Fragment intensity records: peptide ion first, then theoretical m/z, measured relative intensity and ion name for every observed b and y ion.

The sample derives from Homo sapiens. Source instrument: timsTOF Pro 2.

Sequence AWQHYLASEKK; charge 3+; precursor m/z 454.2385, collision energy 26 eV
258.124 64 b2
275.208 42 y2
488.267 39 y8^2+
491.282 14 y4
523.241 29 b4
552.296 54 y9^2+
562.320 100 y5
645.336 48 y10^2+
675.404 18 y6
686.305 28 b5
799.389 8 b6
838.467 35 y7
957.458 23 b8
975.526 24 y8
1086.500 9 b9

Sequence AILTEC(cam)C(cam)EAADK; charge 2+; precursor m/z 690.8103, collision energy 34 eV
262.140 24 y2
333.177 94 y3
404.214 44 y4
533.257 72 y5
693.287 50 y6
853.318 41 y7
982.360 100 y8
1083.408 69 y9
1196.492 61 y10

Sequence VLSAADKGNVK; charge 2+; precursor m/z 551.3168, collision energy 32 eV
300.192 14 b3
360.224 16 y3
417.246 17 y4
545.341 17 y5
660.367 40 y6
731.405 48 y7
742.409 20 b8
802.442 33 y8
856.452 11 b9
889.474 100 y9
955.521 16 b10
1002.558 8 y10

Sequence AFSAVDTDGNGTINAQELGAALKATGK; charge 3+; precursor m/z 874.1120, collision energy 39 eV
219.113 47 b2
305.182 64 y3
306.145 56 b3
376.219 35 y4
377.182 59 b4
476.250 29 b5
504.314 31 y5
591.277 65 b6
593.843 51 y12^2+
617.398 33 y6
629.362 37 y13^2+
686.383 44 y14^2+
688.435 44 y7
742.925 36 y15^2+
759.472 37 y8
816.494 21 y9
821.960 25 y17^2+
907.492 65 y19^2+
929.578 40 y10
965.005 43 y20^2+
1015.529 52 y21^2+
1058.620 11 y11
1073.043 100 y22^2+
1122.577 47 y23^2+
1123.058 37 b23^2+
1158.095 32 y24^2+
1158.577 28 b24^2+
1201.612 51 y25^2+
1257.716 34 y13
1275.146 28 y26^2+
1434.650 6 b15

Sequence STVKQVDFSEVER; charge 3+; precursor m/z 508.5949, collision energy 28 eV
304.162 38 y2
379.706 42 b7^2+
403.230 59 y3
416.250 30 b4
532.273 61 y4
544.309 19 b5
618.815 49 y10^2+
619.305 100 y5
643.377 9 b6
758.404 84 b7
766.373 40 y6
881.400 40 y7
905.473 35 b8
980.468 25 y8
1108.527 27 y9

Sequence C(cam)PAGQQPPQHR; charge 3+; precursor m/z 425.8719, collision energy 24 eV
317.675 99 y5^2+
329.128 44 b3
386.149 79 b4
514.208 100 b5
537.289 50 y4
634.342 32 y5
762.401 89 y6
1018.518 49 y9

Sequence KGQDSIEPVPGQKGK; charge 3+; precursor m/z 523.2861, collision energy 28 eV
307.685 19 y6^2+
314.182 9 b3
315.166 17 b6^2+
332.229 18 y3
379.688 17 b7^2+
405.745 12 y8^2+
428.214 16 b8^2+
429.209 12 b4
460.288 8 y4
516.241 15 b5
517.309 15 y5
614.362 100 y6
629.325 36 b6
713.430 12 y7
720.378 13 y14^2+
758.368 65 b7
810.483 13 y8
855.421 10 b8
954.489 5 b9